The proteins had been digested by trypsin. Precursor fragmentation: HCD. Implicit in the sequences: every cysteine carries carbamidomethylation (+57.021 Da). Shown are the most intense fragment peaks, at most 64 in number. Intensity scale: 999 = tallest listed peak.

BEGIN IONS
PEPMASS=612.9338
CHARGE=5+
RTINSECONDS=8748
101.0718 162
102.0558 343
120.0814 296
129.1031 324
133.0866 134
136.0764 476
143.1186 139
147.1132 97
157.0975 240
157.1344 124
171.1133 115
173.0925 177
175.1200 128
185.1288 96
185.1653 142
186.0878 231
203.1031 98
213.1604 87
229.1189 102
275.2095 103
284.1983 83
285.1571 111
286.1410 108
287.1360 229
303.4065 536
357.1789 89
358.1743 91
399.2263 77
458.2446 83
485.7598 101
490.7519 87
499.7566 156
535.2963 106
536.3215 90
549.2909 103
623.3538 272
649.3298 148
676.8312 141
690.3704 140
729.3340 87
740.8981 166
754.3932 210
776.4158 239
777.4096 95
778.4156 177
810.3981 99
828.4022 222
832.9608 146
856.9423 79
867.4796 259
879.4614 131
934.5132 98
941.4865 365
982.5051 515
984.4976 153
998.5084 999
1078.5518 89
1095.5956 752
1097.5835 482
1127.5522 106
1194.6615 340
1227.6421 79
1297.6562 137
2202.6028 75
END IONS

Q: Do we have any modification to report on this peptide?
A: No reportable modification.

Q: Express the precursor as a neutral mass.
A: 3059.633 Da; that is (m/z − 1.00728) times 5.

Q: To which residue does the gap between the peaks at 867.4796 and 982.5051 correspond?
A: The residue matching the gap of 115.0255 is aspartate (D), residue mass 115.0269.

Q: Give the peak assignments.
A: 101.0718: imm Q, 102.0558: imm E, 120.0814: imm F, 129.1031: y1-H2O, 136.0764: imm Y, 143.1186: internal LG-CO, 147.1132: y1, 157.0975: internal GV, 157.1344: internal LA-CO, 171.1133: internal LG, 173.0925: internal AT, 185.1288: internal LA, 185.1653: internal VL-CO, 186.0878: internal GQ, 213.1604: internal VL, 229.1189: internal VE, 275.2095: y2, 284.1983: internal AVL, 285.1571: internal GNL, 286.1410: internal GVE, 287.1360: internal TGQ, 357.1789: internal GVEA, 358.1743: internal ATGQ, 399.2263: internal LGVE, 490.7519: b10-H2O^2, 499.7566: b10^2, 536.3215: y4, 549.2909: b11^2, 623.3538: y5, 649.3298: b13^2, 690.3704: y12^2, 729.3340: b7, 740.8981: y13^2, 754.3932: y6, 776.4158: y14^2, 810.3981: b8-H2O, 828.4022: b8, 832.9608: y15^2, 867.4796: y7, 941.4865: b9, 982.5051: y8, 998.5084: b10, 1095.5956: y9, 1097.5835: b11, 1194.6615: y10, 1297.6562: b13

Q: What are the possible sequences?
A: YGNLHGSVLGVEAVLATGQVLDLMSNFKK [99%]